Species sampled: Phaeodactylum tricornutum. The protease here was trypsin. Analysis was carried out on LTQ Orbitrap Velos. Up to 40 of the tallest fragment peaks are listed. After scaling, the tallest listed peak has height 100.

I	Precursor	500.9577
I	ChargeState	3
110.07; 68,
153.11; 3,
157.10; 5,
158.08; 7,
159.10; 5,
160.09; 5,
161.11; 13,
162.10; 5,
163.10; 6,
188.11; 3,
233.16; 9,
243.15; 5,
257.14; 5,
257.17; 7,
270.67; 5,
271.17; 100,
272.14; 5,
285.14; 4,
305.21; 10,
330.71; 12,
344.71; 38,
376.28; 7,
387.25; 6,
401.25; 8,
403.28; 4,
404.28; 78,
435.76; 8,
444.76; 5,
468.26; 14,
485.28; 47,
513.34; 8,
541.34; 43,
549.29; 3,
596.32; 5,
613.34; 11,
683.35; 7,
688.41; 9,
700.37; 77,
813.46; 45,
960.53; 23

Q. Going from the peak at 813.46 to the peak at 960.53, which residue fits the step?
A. The gap is 147.07, which matches phenylalanine (F), residue mass 147.07.

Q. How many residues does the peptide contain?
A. The peptide has 10 residues.

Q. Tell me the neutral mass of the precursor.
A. From (m/z − 1.00728) × 3 we get 1499.851 Da.

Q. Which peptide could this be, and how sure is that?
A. [iTRAQ8plex]-VHFISQPVNR
Estimated probability: 0.99
Other candidates: none

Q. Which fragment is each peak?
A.
  110.07 Imm-H
  243.15 y4++
  257.14 HF-CO internal
  271.17 b2++
  272.14 y2-NH3
  285.14 HF internal
  305.21 whole tag
  344.71 b3++
  376.28 a1
  401.25 b4++
  404.28 b1
  435.76 b5-H2O++
  444.76 b5++
  468.26 y4-NH3
  485.28 y4
  513.34 a2
  541.34 b2
  549.29 y9++
  596.32 y5-NH3
  613.34 y5
  683.35 y6-NH3
  688.41 b3
  700.37 y6
  813.46 y7
  960.53 y8